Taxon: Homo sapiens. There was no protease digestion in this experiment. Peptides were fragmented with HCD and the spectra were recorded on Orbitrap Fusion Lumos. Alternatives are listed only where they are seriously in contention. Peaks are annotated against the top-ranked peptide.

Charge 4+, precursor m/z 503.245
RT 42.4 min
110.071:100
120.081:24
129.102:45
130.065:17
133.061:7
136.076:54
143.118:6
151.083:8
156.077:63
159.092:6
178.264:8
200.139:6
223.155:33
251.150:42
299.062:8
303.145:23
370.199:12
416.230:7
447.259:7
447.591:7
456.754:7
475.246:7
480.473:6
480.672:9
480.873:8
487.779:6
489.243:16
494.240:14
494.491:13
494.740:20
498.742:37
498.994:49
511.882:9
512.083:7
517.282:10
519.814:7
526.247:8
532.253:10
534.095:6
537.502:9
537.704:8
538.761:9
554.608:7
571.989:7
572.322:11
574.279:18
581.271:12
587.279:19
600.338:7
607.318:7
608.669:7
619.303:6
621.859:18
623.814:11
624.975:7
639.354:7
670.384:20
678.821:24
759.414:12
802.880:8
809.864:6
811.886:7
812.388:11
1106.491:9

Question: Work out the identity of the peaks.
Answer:
- Imm-H, 110.071
- Imm-F, 120.081
- Imm-Y, 136.076
- y_1, 156.077
- a_2, 223.155
- b_2, 251.150
- y_2, 303.145
- b_3-18, 370.199
- y_3, 416.230
- precursor-18^4, 498.742
- precursor-17^4, 498.994
- y_4, 517.282
- b_12^3, 532.253
- y_13^3, 587.279
- y_14^3, 624.975
- b_10^2, 678.821
- y_12-18^2, 802.880
- y_12^2, 811.886
- y_12^2 isotope, 812.388

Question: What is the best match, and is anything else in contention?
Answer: HLHYIERYEDHTIFH
Estimated confidence: firm, 99%

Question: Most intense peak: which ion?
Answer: m/z 110.071 corresponds to Imm-H, i.e. the immonium ion of histidine.

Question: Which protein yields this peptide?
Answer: Small ribosomal subunit protein uS5m (MRPS5, P82675), residues 278 to 292.